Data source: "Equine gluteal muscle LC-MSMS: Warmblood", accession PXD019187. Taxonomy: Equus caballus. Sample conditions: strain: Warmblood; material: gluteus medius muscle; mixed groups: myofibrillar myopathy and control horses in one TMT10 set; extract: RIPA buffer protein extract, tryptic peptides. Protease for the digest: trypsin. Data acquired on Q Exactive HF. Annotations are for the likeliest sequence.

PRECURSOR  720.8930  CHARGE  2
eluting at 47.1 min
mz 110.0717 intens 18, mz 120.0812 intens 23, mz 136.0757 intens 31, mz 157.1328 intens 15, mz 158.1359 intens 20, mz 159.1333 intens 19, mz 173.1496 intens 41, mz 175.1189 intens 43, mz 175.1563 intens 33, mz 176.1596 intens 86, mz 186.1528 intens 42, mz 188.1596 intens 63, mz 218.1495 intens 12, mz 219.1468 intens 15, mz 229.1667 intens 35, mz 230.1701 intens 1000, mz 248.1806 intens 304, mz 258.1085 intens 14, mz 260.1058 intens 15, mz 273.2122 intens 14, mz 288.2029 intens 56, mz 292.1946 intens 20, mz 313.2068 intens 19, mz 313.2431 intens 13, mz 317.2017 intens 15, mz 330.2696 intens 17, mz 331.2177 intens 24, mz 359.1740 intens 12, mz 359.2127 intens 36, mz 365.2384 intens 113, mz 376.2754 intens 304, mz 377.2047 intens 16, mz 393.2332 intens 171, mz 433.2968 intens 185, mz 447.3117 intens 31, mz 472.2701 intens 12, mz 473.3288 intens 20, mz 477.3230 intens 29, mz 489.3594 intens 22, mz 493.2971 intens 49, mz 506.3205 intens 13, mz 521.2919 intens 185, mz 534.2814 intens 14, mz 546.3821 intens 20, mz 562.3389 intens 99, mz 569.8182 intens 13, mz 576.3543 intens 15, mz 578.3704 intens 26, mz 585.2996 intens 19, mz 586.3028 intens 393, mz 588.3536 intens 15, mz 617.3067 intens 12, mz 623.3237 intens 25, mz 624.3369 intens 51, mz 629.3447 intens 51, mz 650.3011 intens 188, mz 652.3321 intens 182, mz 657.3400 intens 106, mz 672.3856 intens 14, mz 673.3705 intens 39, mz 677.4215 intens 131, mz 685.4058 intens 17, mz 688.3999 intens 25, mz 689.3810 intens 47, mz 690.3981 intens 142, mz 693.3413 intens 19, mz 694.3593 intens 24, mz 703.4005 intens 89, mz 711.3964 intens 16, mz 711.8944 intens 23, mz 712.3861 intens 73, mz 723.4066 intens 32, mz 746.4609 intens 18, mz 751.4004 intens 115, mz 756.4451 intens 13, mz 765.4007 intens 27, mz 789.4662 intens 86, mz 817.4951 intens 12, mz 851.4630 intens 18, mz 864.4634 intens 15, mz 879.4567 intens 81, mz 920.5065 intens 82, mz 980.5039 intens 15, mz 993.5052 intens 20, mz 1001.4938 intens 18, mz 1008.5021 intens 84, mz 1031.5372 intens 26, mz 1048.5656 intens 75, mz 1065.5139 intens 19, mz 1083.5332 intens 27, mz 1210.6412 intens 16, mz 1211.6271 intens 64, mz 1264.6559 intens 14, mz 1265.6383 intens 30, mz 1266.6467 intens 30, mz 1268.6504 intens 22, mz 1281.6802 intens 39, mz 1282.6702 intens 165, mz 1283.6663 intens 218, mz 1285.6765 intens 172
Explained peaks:
m/z 376.2754: y1+
m/z 433.2968: y2+
m/z 562.3389: y3+
m/z 690.3981: y4+
m/z 789.4662: y5+
m/z 920.5065: y6+
m/z 1048.5656: y7+
m/z 393.2332: b1+
m/z 521.2919: b2+
m/z 652.3321: b3+
m/z 751.4004: b4+
m/z 879.4567: b5+
m/z 1008.5021: b6+
m/z 1065.5139: b7+
m/z 672.3856: y4-H2O+
m/z 673.3705: y4-NH3+
m/z 1031.5372: y7-NH3+
m/z 365.2384: a1+
m/z 493.2971: a2+
m/z 624.3369: a3+
m/z 723.4066: a4+
m/z 851.4630: a5+
m/z 980.5039: a6+
m/z 711.8944: prec-H2O++
m/z 712.3861: prec-NH3++
m/z 359.1740: int QMV
m/z 136.0757: immonium Y
m/z 230.1701: whole tag
Candidate peptides:
1. (tmt)-YQMVQEGK(tmt) 0.99
Modifications: a TMT 6/10/11-plex tag on the N-terminus and a TMT 6/10/11-plex tag on K8; Chemical formula: C58[13C]8H107N13[15N]2O18S; Intensity explained: 50%; Protein: Obscurin (OBSCN, A0A9L0SKN7); Organism: Equus caballus
Likely co-fragmented peptide: (tmt)-EYTAAVEAK(tmt), 2+, precursor 720.41. Ions: y2+ 447.3117, y3+ 576.3543, b3+ 623.3237, b4+ 694.3593, y5+ 746.4609, b5+ 765.4007, y6+ 817.4951, b6+ 864.4634, b7+ 993.5052